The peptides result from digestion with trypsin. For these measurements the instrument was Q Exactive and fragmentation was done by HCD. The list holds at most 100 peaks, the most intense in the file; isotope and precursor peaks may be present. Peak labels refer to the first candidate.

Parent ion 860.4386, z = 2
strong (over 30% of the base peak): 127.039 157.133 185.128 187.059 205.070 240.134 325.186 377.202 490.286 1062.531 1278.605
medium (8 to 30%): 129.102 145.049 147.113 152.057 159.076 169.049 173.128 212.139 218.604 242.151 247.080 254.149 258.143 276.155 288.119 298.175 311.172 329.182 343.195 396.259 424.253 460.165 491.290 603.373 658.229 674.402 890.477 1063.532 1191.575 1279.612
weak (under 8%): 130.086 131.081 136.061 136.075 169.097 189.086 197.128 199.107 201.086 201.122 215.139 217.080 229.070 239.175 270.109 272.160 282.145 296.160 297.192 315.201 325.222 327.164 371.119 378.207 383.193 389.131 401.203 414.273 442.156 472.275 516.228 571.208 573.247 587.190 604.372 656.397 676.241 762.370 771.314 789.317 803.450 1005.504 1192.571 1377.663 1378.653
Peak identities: 157.133 a(2)+ | 490.286 y(4)+ | 185.128 b(2)+ | 325.186 b(4)-H2O+ | 377.202 y(3)+ | 1278.605 y(12)+ | 1062.531 y(10)+ | 343.195 b(4)+ | 129.102 y(1)-H2O+ | 258.143 y(2)-H2O+ | 674.402 y(6)+ | 242.151 b(3)+ | 890.477 y(8)+ | 147.113 y(1)+ | 288.119 internal SEA | 159.076 internal GT | 1279.612 y(12)+ 13C | 173.128 internal TV-CO | 254.149 internal IGT-H2O | 276.155 y(2)+ | 424.253 b(5)-H2O+ | 1063.532 y(10)+ 13C | 491.290 y(4)+ 13C | 603.373 y(5)+ | 1191.575 y(11)+ | 472.275 y(4)-H2O+ | 389.131 internal SEGD | 130.086 y(1)-NH3+ | 378.207 y(3)+ 13C | 201.122 internal TV | 401.203 internal SEAI | 217.080 internal SE | 197.128 internal LT-H2O | 270.109 internal SEA-H2O | 1192.571 y(11)+ 13C | 1005.504 y(9)+ | 215.139 internal LT | 131.081 internal GT-CO | 1377.663 y(13)+ | 604.372 y(5)+ 13C | 803.450 y(7)+ | 272.160 internal IGT | 201.086 internal EA | 656.397 y(6)-H2O+ | 315.201 a(4)+ | 189.086 internal SE-CO
Candidate: AIGTVSEGDSEAILTEK
ID confidence: firm, 99%
Molecular formula: C72H122N18O30
Monoisotopic mass: 1718.8574 Da
Precursor mass error: +3.0 ppm
Matched intensity: 64%
Bond coverage: 15 of 16
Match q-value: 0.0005
Protein match: Uncharacterized protein (AFUA_5G09530, Q4WUS8)
Precursor neutral mass: 1718.863 Da